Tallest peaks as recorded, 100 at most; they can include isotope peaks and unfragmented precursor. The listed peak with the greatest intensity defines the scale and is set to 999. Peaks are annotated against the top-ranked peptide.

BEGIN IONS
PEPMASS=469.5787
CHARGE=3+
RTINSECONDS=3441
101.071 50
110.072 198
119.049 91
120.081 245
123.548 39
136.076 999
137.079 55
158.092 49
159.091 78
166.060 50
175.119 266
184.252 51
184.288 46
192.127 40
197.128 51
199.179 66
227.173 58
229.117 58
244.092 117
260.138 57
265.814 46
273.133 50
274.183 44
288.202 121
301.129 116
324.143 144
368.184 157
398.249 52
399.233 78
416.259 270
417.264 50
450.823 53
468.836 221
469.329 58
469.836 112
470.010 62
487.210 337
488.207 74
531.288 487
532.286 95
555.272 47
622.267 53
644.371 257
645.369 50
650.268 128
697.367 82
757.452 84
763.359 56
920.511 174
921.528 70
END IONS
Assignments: 175.119 y1 +R | 288.202 y2 +I | 416.259 y3 +Q | 531.288 y4 +D | 644.371 y5 +L | 757.452 y6 +L | 920.511 y7 +Y | 487.210 b3 +YWH | 650.268 b4 +Y | 763.359 b5 +L | 158.092 y1-NH3 | 398.249 y3-H2O | 399.233 y3-NH3 | 199.179 internal-LL-CO | 227.173 internal-LL | 229.117 internal-LD | 244.092 internal-DQ | 273.133 internal-HY-CO | 301.129 internal-HY | 324.143 internal-WH | 101.071 Q immonium | 110.072 H immonium | 136.076 Y immonium | 159.091 W immonium | 137.079 Y immonium M+1 | 417.264 y3 M+1 | 532.286 y4 M+1 | 645.369 y5 M+1
ID: YWHYLLDQIR (0.99)
PTMs: none; Theoretical neutral mass: 1405.7143 Da; Precursor mass error: +0.0 ppm; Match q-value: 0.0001; Measured neutral mass: 1405.714 Da

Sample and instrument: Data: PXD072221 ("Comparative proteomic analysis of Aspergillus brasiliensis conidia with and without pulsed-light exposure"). Species: Aspergillus brasiliensis CBS 101740. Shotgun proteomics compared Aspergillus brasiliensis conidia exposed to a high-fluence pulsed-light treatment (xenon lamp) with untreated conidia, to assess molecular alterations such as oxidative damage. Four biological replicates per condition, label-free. Conditions of this sample: strain: CBS 101740; material: conidia; treatment: pulsed light; dose: 1.24 J/cm2. Digestion of the proteins employed trypsin. MS instrument: Q Exactive HF.